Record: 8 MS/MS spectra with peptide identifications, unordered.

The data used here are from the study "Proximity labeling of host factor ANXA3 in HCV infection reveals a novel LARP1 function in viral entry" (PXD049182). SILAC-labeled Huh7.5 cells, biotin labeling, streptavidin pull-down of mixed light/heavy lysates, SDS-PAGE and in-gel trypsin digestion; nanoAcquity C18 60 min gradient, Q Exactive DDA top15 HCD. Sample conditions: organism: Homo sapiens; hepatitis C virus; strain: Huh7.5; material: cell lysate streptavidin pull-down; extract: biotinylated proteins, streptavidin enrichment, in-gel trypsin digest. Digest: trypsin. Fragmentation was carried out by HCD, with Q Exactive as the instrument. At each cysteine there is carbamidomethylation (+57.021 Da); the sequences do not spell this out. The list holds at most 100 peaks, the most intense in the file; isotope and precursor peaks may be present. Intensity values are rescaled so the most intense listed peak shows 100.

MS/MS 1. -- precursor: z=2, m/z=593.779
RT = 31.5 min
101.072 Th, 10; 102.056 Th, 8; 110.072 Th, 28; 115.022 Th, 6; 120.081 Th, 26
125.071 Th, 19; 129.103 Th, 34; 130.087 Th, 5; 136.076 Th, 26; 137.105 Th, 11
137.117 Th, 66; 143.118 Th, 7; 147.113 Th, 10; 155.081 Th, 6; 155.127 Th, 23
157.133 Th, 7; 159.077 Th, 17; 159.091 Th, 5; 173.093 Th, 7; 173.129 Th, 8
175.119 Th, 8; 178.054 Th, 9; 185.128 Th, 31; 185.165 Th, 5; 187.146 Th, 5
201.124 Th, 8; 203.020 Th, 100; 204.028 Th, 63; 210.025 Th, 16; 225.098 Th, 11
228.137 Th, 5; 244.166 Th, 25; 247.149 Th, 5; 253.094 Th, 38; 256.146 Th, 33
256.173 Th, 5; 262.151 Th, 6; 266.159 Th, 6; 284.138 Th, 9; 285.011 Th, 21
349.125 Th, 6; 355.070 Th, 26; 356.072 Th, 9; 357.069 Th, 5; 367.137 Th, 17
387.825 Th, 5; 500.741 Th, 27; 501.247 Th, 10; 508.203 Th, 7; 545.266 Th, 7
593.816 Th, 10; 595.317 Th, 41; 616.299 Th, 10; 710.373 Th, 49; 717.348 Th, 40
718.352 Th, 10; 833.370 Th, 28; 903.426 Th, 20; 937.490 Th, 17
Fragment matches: 137.117 -> y1-H2O | 717.348 -> y7 | 500.741 -> y9++ | 155.127 -> y1 | 903.426 -> y8 | 159.077 -> a2 | 616.299 -> y6 | 718.352 -> y7 iso1 | 501.247 -> y9++ iso1 | 102.056 -> imm(E) | 545.266 -> y5 | 266.159 -> y2-H2O | 159.091 -> imm(W)
Ranked matches:
  DAPWTASSSEK(+8) | confident
Mods: a heavy SILAC label on K11
Formula: C44[13C]6H75N11[15N]2O20
Monoisotopic mass: 1185.5393 Da
Matched intensity: 23%
Order not fixed by the main ion series: D1-A2, S7-E10

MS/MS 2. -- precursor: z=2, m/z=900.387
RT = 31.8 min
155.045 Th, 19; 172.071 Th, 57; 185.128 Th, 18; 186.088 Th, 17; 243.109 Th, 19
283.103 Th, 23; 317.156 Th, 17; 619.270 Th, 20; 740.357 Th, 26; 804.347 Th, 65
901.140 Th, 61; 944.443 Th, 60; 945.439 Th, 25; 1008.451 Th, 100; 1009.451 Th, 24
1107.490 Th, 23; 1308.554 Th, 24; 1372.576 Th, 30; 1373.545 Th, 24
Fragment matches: 1008.451 -> y9 | 804.347 -> y7 | 944.443 -> y9-CH4SO | 172.071 -> b2 | 1372.576 -> y12 | 740.357 -> y7-CH4SO | 945.439 -> y9-CH4SO iso1 | 1009.451 -> y9 iso1 | 283.103 -> b4-NH3 | 619.270 -> y5 | 243.109 -> b3 | 155.045 -> b2-NH3 | 185.128 -> y1 | 186.088 -> internal-NA
Ranked matches:
  GNAGQSNYGFANSAM(ox)ER(+10) | probable
Mods: oxidation on M15 and a heavy SILAC label on R17
Formula: C66[13C]6H108N20[15N]4O28S
Monoisotopic mass: 1798.7568 Da
Matched intensity: 77%
Order not fixed by the main ion series: G1-N2, G4-Q5, S6-Y8, G9-F10, A11-N12, S13-E16

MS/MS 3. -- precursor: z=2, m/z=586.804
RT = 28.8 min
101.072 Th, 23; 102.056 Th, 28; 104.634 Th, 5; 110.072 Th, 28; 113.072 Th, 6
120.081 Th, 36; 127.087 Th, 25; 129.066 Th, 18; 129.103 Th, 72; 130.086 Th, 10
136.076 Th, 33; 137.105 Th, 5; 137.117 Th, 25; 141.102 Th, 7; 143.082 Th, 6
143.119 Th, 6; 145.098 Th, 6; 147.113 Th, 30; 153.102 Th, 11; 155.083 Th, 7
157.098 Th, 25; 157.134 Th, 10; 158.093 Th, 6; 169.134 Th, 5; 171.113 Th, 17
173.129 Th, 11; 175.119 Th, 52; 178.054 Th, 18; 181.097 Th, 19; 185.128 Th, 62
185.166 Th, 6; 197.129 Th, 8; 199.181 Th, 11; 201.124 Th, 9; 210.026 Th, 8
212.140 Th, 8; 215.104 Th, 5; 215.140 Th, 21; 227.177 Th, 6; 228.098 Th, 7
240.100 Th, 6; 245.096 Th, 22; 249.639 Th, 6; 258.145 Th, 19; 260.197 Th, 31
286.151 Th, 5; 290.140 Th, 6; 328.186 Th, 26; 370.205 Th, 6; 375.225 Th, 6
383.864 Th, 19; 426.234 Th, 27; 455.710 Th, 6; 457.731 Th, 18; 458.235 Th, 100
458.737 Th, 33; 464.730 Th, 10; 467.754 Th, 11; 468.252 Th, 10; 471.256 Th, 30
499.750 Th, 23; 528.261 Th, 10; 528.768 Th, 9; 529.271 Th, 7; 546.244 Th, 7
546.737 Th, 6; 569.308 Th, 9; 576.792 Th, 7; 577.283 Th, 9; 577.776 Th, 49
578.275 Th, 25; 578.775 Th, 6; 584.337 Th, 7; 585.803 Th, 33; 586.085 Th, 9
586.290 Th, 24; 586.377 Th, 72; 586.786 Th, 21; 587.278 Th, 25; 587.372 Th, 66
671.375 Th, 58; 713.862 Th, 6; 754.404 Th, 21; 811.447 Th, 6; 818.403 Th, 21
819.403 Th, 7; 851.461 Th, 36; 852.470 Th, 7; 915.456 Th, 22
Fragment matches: 458.235 -> y8++ | 129.103 -> a2 | 185.128 -> y1 | 671.375 -> y6 | 851.461 -> y8-CH4SO | 458.737 -> y8++ iso1 | 471.256 -> y4 | 426.234 -> y8-CH4SO++ | 157.098 -> b2 | 499.750 -> y9-H2O++ | 101.072 -> imm(Q) | 915.456 -> y8 | 818.403 -> y7 | 258.145 -> b3 | 528.261 -> y10-H2O++ | 528.768 -> y10-H2O++ iso1 | 852.470 -> y8-CH4SO iso1 | 584.337 -> y5 | 529.271 -> y10-H2O++ iso2 | 819.403 -> y7 iso1 | 370.205 -> y3
Ranked matches:
  VGTPM(ox)SLTGQR(+10) | confident
Mods: oxidation on M5 and a heavy SILAC label on R11
Formula: C41[13C]6H83N11[15N]4O17S
Monoisotopic mass: 1171.5895 Da
Matched intensity: 35%
Order not fixed by the main ion series: V1-G2, G9-Q10

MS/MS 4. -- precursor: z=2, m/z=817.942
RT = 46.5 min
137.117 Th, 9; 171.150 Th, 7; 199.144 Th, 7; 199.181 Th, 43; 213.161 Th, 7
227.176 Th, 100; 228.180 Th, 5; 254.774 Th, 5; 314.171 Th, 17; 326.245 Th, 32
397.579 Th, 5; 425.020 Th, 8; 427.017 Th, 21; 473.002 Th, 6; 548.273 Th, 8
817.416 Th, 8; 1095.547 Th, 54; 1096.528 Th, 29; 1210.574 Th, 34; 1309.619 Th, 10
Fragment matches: 227.176 -> b2 | 1095.547 -> y9 | 199.181 -> a2 | 1210.574 -> y10 | 326.245 -> b3 | 314.171 -> internal-VVD | 137.117 -> y1-H2O | 548.273 -> y9++ | 199.144 -> internal-VV | 213.161 -> internal-LV | 171.150 -> internal-VV-CO | 228.180 -> b2 iso1
Ranked matches:
  LLVVDPETDEQLQK(+8) | probable
Mods: a heavy SILAC label on K14
Formula: C65[13C]6H119N15[15N]2O26
Monoisotopic mass: 1633.8654 Da
Matched intensity: 78%
Order not fixed by the main ion series: P6-K14

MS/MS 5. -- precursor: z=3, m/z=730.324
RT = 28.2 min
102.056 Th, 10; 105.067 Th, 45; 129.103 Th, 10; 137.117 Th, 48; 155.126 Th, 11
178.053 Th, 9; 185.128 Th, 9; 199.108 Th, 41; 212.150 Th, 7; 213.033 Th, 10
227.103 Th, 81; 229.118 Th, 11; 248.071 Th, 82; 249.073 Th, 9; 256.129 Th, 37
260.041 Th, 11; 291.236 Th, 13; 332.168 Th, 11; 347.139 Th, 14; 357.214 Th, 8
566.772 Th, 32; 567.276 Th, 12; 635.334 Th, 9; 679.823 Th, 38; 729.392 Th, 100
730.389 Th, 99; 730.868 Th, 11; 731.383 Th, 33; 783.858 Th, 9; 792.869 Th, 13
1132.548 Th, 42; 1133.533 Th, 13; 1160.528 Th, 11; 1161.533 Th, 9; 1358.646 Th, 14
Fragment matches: 248.071 -> b2 | 227.103 -> internal-EP | 137.117 -> y1-H2O | 1132.548 -> y11 | 199.108 -> internal-EP-CO | 679.823 -> y13++ | 566.772 -> y11++ | 347.139 -> b3 | 1358.646 -> y13 | 291.236 -> y2 | 792.869 -> y15++ | 567.276 -> y11++ iso1 | 155.126 -> y1 | 229.118 -> internal-VE | 102.056 -> imm(E) | 783.858 -> y15-H2O++ | 635.334 -> y6 | 249.073 -> b2 iso1
Ranked matches:
  SCVEEPEPEPEAAEGDGDK(+8)K(+8) | probable
Mods: a heavy SILAC label on K19 and a heavy SILAC label on K20
Formula: C76[13C]12H137N19[15N]4O39S
Monoisotopic mass: 2187.9449 Da
Matched intensity: 53%
Order not fixed by the main ion series: S1-C2, P6-E7, P8-E9, P10-E14, G15-D18

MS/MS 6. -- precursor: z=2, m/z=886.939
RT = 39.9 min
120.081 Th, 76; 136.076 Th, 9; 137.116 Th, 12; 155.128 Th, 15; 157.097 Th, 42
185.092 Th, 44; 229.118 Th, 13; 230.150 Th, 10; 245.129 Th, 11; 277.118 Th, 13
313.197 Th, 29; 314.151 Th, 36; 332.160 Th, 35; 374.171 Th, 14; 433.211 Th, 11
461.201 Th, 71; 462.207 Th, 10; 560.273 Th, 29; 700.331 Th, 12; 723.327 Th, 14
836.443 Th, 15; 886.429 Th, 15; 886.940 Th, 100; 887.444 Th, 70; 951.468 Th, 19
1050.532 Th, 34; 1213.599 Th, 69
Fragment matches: 886.940 -> p++ | 120.081 -> imm(F) | 461.201 -> b4 | 887.444 -> p++ iso1 | 1213.599 -> y11 | 185.092 -> b2 | 157.097 -> a2 | 314.151 -> b3-H2O | 332.160 -> b3 | 1050.532 -> y10 | 560.273 -> b5 | 313.197 -> y3 | 951.468 -> y9 | 155.128 -> y1 | 836.443 -> y8 | 723.327 -> b6 | 374.171 -> internal-PFE | 277.118 -> internal-FE | 229.118 -> internal-EV | 700.331 -> y7 | 137.116 -> y1-H2O | 433.211 -> a4 | 245.129 -> internal-PF | 462.207 -> b4 iso1 | 136.076 -> imm(Y)
Ranked matches:
  SPFEVYVDK(+8)SQGDASK(+8) | confident
Mods: a heavy SILAC label on K9 and a heavy SILAC label on K16
Formula: C65[13C]12H117N15[15N]4O28
Monoisotopic mass: 1771.8599 Da
Matched intensity: 97%
Order not fixed by the main ion series: S1-P2, S10-D13, A14-S15

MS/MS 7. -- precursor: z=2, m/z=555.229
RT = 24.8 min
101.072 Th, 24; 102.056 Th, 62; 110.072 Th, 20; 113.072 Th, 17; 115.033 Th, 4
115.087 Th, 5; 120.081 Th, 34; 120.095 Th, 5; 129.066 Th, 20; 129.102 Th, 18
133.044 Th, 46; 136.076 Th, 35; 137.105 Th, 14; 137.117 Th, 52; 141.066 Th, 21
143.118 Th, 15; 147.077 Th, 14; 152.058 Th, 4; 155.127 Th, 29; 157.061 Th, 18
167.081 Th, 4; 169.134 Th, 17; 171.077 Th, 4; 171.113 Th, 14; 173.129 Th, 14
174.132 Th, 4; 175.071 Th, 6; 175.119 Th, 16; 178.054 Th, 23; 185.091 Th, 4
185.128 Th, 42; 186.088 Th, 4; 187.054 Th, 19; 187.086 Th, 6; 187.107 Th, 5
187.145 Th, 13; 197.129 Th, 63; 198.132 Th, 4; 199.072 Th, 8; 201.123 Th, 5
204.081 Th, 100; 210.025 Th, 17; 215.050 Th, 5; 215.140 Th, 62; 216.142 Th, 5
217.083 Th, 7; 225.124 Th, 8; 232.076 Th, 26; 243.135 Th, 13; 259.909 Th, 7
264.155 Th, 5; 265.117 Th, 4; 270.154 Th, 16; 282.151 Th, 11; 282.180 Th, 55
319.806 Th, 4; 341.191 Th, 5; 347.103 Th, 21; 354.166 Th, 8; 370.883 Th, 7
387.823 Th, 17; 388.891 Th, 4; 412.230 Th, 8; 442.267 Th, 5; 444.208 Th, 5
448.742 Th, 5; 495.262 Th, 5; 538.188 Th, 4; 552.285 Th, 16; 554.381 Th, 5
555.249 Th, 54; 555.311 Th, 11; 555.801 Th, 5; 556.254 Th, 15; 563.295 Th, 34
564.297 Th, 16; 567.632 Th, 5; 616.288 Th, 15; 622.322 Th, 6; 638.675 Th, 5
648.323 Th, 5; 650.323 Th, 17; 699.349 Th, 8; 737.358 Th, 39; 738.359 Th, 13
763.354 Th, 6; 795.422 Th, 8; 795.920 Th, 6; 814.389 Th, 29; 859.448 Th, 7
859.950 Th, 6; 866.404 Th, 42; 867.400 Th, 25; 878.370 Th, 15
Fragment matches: 204.081 -> a2 | 137.117 -> y1-H2O | 133.044 -> a1 | 120.081 -> imm(F) | 155.127 -> y1 | 814.389 -> y8-CH4SO | 232.076 -> b2 | 347.103 -> b3 | 270.154 -> y2 | 552.285 -> y6-CH4SO | 616.288 -> y6 | 412.230 -> y4 | 763.354 -> y7 | 341.191 -> y3
Ranked matches:
  CADFGM(ox)AADK(+8) | probable
Mods: oxidation on M6 and a heavy SILAC label on K10
Formula: C38[13C]6H68N10[15N]2O17S2
Monoisotopic mass: 1108.4409 Da
Matched intensity: 25%
Order not fixed by the main ion series: C1-A2, G5-M6

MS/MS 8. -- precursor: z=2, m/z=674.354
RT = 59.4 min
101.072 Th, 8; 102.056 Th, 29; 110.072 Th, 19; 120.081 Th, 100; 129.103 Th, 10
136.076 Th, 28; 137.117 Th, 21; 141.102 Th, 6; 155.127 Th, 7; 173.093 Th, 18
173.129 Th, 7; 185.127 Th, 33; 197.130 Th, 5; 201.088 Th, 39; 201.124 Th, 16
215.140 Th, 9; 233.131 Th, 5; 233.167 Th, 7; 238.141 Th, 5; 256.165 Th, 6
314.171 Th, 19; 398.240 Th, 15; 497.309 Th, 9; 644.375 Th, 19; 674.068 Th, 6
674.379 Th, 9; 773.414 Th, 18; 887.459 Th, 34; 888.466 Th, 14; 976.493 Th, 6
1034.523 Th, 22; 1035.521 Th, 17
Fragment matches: 120.081 -> imm(F) | 201.088 -> b2 | 887.459 -> y8 | 185.127 -> y1 | 102.056 -> a1 | 1034.523 -> y9 | 644.375 -> y6 | 314.171 -> b3 | 773.414 -> y7 | 173.093 -> a2 | 1035.521 -> y9 iso1 | 398.240 -> y4 | 888.466 -> y8 iso1 | 497.309 -> y5 | 256.165 -> y2
Ranked matches:
  EALFNEFVAAAR(+10) | confident
Mods: a heavy SILAC label on R12
Formula: C55[13C]6H92N12[15N]4O18
Monoisotopic mass: 1346.6858 Da
Matched intensity: 69%
Order not fixed by the main ion series: E1-A2